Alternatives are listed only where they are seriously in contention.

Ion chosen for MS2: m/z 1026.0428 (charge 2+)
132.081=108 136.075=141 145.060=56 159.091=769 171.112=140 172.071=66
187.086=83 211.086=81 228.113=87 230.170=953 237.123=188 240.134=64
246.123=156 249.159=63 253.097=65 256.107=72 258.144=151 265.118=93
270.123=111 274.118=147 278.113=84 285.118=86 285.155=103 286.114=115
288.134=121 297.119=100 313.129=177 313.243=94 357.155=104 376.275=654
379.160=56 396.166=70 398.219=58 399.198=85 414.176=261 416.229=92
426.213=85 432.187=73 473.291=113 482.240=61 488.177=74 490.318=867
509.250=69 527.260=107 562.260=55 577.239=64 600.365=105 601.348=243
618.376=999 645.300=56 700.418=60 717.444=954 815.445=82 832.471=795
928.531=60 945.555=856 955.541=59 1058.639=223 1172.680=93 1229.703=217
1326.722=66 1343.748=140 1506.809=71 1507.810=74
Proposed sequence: IGSWTYNGNILDVQNK(tmt)
Confidence: very high, 99%
PTMs: a TMT 6/10/11-plex tag on K16
Molecular formula: C89[13C]4H144N23[15N]O28
Precursor error: +1.2 ppm
Explained intensity: 84%
Protein: Acetylcholine binding protein 2 (B3SNJ8)
Stretches of unproven order: I1-G2, W4-T5
Matched peaks:
136.075 → immonium Y
145.060 → GS internal
159.091 → immonium W
171.112 → b2
172.071 → NG internal
230.170 → tag ion
237.123 → TY-CO internal
240.134 → b3-H2O
246.123 → SW-CO internal
256.107 → SW-H2O internal
258.144 → b3
265.118 → TY internal
270.123 → WT-H2O internal
274.118 → SW internal
278.113 → YN internal
285.155 → GNI internal
286.114 → NGN internal
288.134 → WT internal
376.275 → y1
379.160 → TYN internal
399.198 → NGNI internal
426.213 → b4-H2O
432.187 → GSWT internal
473.291 → y2-NH3
490.318 → y2
527.260 → b5-H2O
600.365 → y3-H2O
601.348 → y3-NH3
618.376 → y3
700.418 → y4-NH3
717.444 → y4
815.445 → y5-NH3
832.471 → y5
928.531 → y6-NH3
945.555 → y6
1058.639 → y7
1172.680 → y8
1229.703 → y9
1326.722 → y10-NH3
1343.748 → y10
1506.809 → y11
1507.810 → y11 M+1

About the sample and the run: This sample is of Haliotis discus hannai origin. Sample conditions: run type: fraction series; material: cerebral ganglion; time of day: 00:00 (group D) and 12:00 (group L) mixed in TMT set. Protease used: trypsin. Fragmentation by HCD; spectra measured on LTQ FT.